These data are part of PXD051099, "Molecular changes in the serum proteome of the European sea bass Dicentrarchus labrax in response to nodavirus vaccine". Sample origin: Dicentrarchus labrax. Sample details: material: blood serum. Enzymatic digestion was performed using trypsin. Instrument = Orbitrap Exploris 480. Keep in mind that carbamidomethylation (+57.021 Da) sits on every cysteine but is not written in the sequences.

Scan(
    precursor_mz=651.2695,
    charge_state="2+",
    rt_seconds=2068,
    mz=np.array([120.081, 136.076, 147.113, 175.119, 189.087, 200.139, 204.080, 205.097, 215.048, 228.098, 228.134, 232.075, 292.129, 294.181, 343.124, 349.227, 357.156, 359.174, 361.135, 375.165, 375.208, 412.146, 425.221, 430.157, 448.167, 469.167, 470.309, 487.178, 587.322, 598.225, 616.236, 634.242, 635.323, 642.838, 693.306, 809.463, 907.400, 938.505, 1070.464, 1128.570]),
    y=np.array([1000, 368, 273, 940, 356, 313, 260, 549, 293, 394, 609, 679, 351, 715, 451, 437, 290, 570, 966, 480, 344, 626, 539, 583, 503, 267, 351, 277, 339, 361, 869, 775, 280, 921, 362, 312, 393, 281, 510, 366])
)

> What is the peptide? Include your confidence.
ACYDVTGCPMK, very high

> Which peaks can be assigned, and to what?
[(232.075, "b2"), (1070.464, "y9"), (907.400, "y8"), (136.076, "Imm-Y"), (693.306, "y6"), (375.208, "y3"), (147.113, "y1"), (204.080, "a2")]

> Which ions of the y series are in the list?
y1, y3, y6, y8 and y9.